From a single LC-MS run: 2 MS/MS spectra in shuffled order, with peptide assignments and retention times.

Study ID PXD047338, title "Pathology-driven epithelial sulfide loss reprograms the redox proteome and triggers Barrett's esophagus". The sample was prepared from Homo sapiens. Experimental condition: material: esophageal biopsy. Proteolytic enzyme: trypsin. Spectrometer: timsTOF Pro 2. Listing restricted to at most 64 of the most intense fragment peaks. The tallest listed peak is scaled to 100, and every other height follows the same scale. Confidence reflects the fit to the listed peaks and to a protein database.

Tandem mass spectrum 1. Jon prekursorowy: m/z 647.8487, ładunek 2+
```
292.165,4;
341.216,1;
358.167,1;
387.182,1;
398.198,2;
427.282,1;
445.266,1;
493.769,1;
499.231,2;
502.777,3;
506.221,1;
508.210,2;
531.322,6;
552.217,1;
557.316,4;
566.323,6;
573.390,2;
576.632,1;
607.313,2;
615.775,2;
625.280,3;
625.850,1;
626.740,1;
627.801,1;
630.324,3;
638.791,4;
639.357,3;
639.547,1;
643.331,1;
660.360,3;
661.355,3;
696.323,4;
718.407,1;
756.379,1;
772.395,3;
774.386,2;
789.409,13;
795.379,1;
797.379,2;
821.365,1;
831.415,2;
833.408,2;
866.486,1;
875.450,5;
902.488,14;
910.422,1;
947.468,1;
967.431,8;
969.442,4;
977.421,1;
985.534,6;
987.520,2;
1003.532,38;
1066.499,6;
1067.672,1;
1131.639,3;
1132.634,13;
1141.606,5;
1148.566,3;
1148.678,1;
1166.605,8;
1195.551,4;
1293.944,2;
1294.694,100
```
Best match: KYTELQ[Deamidated]LEAAK
Posterior probability: 85%
Also possible: none of these, 15%
Peak annotations:
```
292.165,4 "b2";
341.216,1 "?";
358.167,1 "?";
387.182,1 "?";
398.198,2 "?";
427.282,1 "?";
445.266,1 "?";
493.769,1 "?";
499.231,2 "?";
502.777,3 "?";
506.221,1 "?";
508.210,2 "?";
531.322,6 "y5";
552.217,1 "?";
557.316,4 "?";
566.323,6 "?";
573.390,2 "?";
576.632,1 "?";
607.313,2 "?";
615.775,2 "?";
625.280,3 "?";
625.850,1 "?";
626.740,1 "?";
627.801,1 "?";
630.324,3 "?";
638.791,4 "?";
639.357,3 "?";
639.547,1 "?";
643.331,1 "y6-NH3";
660.360,3 "y6";
661.355,3 "?";
696.323,4 "?";
718.407,1 "?";
756.379,1 "?";
772.395,3 "?";
774.386,2 "?";
789.409,13 "?";
795.379,1 "?";
797.379,2 "?";
821.365,1 "?";
831.415,2 "?";
833.408,2 "?";
866.486,1 "?";
875.450,5 "?";
902.488,14 "y8";
910.422,1 "?";
947.468,1 "?";
967.431,8 "?";
969.442,4 "?";
977.421,1 "?";
985.534,6 "y9-H2O";
987.520,2 "?";
1003.532,38 "y9";
1066.499,6 "?";
1067.672,1 "?";
1131.639,3 "?";
1132.634,13 "?";
1141.606,5 "?";
1148.566,3 "b10";
1148.678,1 "?";
1166.605,8 "y10";
1195.551,4 "?";
1293.944,2 "?";
1294.694,100 "prec"
```
Retention time: 26.4 min

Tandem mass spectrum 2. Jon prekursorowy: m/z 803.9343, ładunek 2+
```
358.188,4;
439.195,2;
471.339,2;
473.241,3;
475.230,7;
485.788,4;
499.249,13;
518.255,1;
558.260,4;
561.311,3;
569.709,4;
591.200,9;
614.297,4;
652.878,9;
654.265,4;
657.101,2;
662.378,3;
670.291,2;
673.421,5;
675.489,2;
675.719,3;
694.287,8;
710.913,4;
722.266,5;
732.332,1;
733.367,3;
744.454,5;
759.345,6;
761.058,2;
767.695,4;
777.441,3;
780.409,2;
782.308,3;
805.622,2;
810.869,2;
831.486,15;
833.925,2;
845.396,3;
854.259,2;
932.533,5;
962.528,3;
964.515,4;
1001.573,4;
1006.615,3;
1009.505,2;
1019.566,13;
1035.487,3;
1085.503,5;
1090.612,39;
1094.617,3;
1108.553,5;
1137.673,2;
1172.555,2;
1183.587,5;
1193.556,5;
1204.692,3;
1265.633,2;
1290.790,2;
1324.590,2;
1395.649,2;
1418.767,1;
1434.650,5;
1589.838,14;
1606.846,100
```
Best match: TSNTIASTSATTPVKK
Posterior probability: 99%
Also possible: n/a
Peak annotations:
```
358.188,4 "?";
439.195,2 "?";
471.339,2 "?";
473.241,3 "?";
475.230,7 "?";
485.788,4 "?";
499.249,13 "b5-H2O";
518.255,1 "?";
558.260,4 "?";
561.311,3 "?";
569.709,4 "?";
591.200,9 "?";
614.297,4 "?";
652.878,9 "y13++";
654.265,4 "?";
657.101,2 "?";
662.378,3 "?";
670.291,2 "?";
673.421,5 "y6";
675.489,2 "?";
675.719,3 "?";
694.287,8 "?";
710.913,4 "?";
722.266,5 "?";
732.332,1 "?";
733.367,3 "?";
744.454,5 "y7";
759.345,6 "b8-NH3";
761.058,2 "?";
767.695,4 "?";
777.441,3 "?";
780.409,2 "?";
782.308,3 "?";
805.622,2 "?";
810.869,2 "?";
831.486,15 "y8";
833.925,2 "?";
845.396,3 "b9-H2O";
854.259,2 "?";
932.533,5 "y9";
962.528,3 "?";
964.515,4 "?";
1001.573,4 "?";
1006.615,3 "?";
1009.505,2 "?";
1019.566,13 "y10";
1035.487,3 "b11";
1085.503,5 "?";
1090.612,39 "y11";
1094.617,3 "?";
1108.553,5 "?";
1137.673,2 "?";
1172.555,2 "?";
1183.587,5 "?";
1193.556,5 "?";
1204.692,3 "?";
1265.633,2 "?";
1290.790,2 "?";
1324.590,2 "?";
1395.649,2 "?";
1418.767,1 "y14";
1434.650,5 "?";
1589.838,14 "?";
1606.846,100 "prec"
```
Retention time: 24.3 min